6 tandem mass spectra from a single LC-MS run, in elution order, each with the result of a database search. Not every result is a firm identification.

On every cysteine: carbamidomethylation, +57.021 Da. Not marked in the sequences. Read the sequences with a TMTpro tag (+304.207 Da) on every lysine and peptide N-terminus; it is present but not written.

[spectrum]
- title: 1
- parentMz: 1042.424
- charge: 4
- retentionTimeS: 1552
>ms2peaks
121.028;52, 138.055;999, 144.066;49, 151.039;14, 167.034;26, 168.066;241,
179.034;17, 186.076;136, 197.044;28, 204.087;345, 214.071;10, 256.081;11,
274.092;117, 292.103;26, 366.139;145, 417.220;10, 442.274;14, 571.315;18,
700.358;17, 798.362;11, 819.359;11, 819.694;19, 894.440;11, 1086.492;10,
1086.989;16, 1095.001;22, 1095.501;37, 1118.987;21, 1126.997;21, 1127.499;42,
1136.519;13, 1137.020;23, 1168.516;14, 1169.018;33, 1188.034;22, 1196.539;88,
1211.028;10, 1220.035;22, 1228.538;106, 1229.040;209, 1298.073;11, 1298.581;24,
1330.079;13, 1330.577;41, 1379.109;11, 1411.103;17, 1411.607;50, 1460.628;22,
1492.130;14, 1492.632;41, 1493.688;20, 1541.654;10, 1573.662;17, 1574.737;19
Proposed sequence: HEEGHM[Oxidation]LN[Glycan:HexNAc4Hex5NeuAc1]CTCFGQGR
Probability correct: 90%
Modifications: oxidation on M6 and an N-glycan of composition HexNAc4Hex5NeuAc1 on N8; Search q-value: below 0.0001; Source protein: Fibronectin (FN1, P02751); Stretches of unproven order: G4-H5, M6-F12, G13-R16
Interpreted peaks:
* 417.22 = y4
* 442.27 = b1
* 571.32 = b2
* 700.36 = b3
* 894.44 = b5
* 1411.61 = b9-NH3
* 138.06 = ox HexNAc fragment
* 144.07 = ox HexNAc fragment
* 168.07 = ox HexNAc-2H2O
* 186.08 = ox HexNAc-H2O
* 204.09 = ox HexNAc
* 274.09 = ox NeuAc-H2O
* 292.10 = ox NeuAc
* 366.14 = ox HexHexNAc
* 819.36 = Y1 3+
* 1127.00 = Y0 2+
* 1228.54 = Y1 2+
* 1330.08 = Y2 2+
* 1411.10 = Y3 2+
* 1492.13 = Y4 2+
* 819.69 = Y1 3+ isotope
* 1127.50 = Y0 2+ isotope
* 1229.04 = Y1 2+ isotope
* 1492.63 = Y4 2+ isotope

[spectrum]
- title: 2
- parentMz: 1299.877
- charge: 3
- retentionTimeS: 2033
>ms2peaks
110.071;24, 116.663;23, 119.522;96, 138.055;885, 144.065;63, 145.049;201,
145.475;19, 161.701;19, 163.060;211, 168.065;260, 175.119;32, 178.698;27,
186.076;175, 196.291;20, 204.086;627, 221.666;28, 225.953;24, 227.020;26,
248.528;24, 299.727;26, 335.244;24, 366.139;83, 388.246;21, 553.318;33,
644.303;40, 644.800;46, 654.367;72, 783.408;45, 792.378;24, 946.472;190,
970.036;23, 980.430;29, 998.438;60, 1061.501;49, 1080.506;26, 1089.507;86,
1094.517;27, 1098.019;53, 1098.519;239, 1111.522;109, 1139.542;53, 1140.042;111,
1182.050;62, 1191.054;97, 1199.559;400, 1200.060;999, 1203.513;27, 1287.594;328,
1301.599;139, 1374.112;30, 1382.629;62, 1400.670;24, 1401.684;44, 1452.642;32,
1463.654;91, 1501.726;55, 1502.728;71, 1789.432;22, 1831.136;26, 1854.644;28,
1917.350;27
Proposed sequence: CN[Glycan:HexNAc2Hex8]DTIPEDYETHQLR
Probability correct: 90%
Modifications: an N-glycan of composition HexNAc2Hex8 on N2; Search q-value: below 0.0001; Source protein: Cartilage oligomeric matrix protein (COMP, P49747); Stretches of unproven order: C1-D3, P6-E7, H12-L14
Interpreted peaks:
* 175.12 = y1
* 553.32 = y4
* 654.37 = y5
* 783.41 = y6
* 946.47 = y7
* 1061.50 = y8
* 1287.59 = y10
* 644.30 = y10 2+
* 1400.67 = y11
* 1501.73 = y12
* 138.06 = ox HexNAc fragment
* 144.07 = ox HexNAc fragment
* 168.07 = ox HexNAc-2H2O
* 186.08 = ox HexNAc-H2O
* 204.09 = ox HexNAc
* 366.14 = ox HexHexNAc
* 1098.02 = Y0 2+
* 1199.56 = Y1 2+
* 110.07 = imm. H
* 644.80 = y10 2+ isotope
* 1200.06 = Y1 2+ isotope
* 1502.73 = y12 isotope

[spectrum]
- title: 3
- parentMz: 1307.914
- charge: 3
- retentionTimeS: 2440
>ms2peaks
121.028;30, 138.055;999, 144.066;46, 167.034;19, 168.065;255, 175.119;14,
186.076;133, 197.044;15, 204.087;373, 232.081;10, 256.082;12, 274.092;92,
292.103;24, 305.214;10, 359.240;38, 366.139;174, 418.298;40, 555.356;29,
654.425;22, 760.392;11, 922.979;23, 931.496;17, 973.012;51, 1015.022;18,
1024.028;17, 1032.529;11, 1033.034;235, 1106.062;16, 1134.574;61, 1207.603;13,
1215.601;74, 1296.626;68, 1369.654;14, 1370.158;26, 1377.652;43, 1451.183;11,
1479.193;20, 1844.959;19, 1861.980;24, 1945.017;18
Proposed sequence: LHVGNYN[Glycan:HexNAc4Hex5Fuc1NeuAc1]GTAGDALR
Probability correct: 90%
Modifications: an N-glycan of composition HexNAc4Hex5Fuc1NeuAc1 on N7; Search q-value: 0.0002; Source protein: Fibroleukin (FGL2, Q14314); Stretches of unproven order: G4-N7, G8-D12, A13-L14
Interpreted peaks:
* 175.12 = y1
* 359.24 = y3
* 760.39 = y8
* 418.30 = b1
* 555.36 = b2
* 654.43 = b3
* 138.06 = ox HexNAc fragment
* 144.07 = ox HexNAc fragment
* 168.07 = ox HexNAc-2H2O
* 186.08 = ox HexNAc-H2O
* 204.09 = ox HexNAc
* 274.09 = ox NeuAc-H2O
* 292.10 = ox NeuAc
* 366.14 = ox HexHexNAc
* 931.50 = Y0 2+
* 1033.03 = Y1 2+
* 1106.06 = Y1+Fuc 2+
* 1134.57 = Y2 2+
* 1207.60 = Y2+Fuc 2+
* 1215.60 = Y3 2+
* 1296.63 = Y4 2+
* 1377.65 = Y5 2+
* 1861.98 = Y0
* 305.21 = intact tag

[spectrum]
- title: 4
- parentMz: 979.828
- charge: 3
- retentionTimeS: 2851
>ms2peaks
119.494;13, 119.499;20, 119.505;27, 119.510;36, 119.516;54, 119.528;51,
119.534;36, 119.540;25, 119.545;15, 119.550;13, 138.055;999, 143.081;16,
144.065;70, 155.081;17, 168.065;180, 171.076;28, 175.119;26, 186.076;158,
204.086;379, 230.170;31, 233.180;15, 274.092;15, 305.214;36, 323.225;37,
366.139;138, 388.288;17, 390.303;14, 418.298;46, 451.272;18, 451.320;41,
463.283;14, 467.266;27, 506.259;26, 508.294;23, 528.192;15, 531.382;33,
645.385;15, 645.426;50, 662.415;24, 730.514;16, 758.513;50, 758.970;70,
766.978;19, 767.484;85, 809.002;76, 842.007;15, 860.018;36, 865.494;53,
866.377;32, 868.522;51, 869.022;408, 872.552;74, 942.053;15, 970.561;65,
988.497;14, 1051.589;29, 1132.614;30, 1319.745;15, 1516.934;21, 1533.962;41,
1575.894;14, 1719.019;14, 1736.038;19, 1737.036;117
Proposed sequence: LLNINPN[Glycan:HexNAc3Hex4Fuc1]K
Probability correct: 90%
Modifications: an N-glycan of composition HexNAc3Hex4Fuc1 on N7; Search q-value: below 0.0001; Source protein: Lysosome-associated membrane glycoprotein 1 (LAMP1, P11279); Stretches of unproven order: P6-N7
Interpreted peaks:
* 451.32 = y1
* 662.42 = y3
* 418.30 = b1
* 531.38 = b2
* 645.43 = b3
* 758.51 = b4
* 872.55 = b5
* 645.39 = y3-NH3
* 390.30 = a1
* 730.51 = a4
* 138.06 = ox HexNAc fragment
* 144.07 = ox HexNAc fragment
* 168.07 = ox HexNAc-2H2O
* 186.08 = ox HexNAc-H2O
* 204.09 = ox HexNAc
* 366.14 = ox HexHexNAc
* 528.19 = ox Hex2HexNAc
* 767.48 = Y0 2+
* 869.02 = Y1 2+
* 942.05 = Y1+Fuc 2+
* 970.56 = Y2 2+
* 1051.59 = Y3 2+
* 1132.61 = Y4 2+
* 1533.96 = Y0
* 1737.04 = Y1
* 305.21 = intact tag

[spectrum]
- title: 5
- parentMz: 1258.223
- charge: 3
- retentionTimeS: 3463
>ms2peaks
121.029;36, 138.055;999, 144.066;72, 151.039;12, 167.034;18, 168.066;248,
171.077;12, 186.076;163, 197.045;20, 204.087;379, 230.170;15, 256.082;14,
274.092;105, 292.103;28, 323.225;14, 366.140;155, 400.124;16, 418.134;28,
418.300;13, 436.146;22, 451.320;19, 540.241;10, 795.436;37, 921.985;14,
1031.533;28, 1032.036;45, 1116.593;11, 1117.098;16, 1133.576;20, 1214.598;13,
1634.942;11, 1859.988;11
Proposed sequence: unknown

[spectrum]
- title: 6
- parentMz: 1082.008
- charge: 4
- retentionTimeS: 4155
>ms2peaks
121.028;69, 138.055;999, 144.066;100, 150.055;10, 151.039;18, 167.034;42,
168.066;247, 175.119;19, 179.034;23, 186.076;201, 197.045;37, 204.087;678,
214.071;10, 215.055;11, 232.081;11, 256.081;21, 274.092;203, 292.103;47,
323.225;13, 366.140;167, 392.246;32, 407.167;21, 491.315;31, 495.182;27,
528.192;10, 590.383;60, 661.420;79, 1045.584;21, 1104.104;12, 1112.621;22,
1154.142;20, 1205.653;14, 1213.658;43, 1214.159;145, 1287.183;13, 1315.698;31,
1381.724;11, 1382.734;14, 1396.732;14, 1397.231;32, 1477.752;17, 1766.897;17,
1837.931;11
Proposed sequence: no peptide assigned

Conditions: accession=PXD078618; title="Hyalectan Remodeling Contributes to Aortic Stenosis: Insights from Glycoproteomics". The sample derives from Homo sapiens. Glycoproteomic profiling of human aortic valve leaflets to study extracellular matrix and proteoglycan (hyalectan) remodeling in calcific aortic valve disease. Control valves from transplant donors were compared with noncalcified and calcified regions of diseased valves, multiplexed by TMTpro labelling with a pooled reference channel. Guanidine HCl extracts of valve leaflets; reduction, alkylation, trypsin/LysC digestion, C18 cleanup, TMTpro 16plex labelling, HILIC-Z glycopeptide enrichment into 16 fractions; nanoLC C18 on Orbitrap Ascend with HCD-alt-EThcD. Experimental condition: material: aortic valve leaflet; extract: guanidine HCl extract, glycopeptide enriched (HILIC-Z); multiplexed groups: control valve, noncalcified and calcified regions of diseased valve, pooled reference. Proteins were proteolysed with trypsin. The instrument was Orbitrap Ascend, and the fragmentation method was HCD.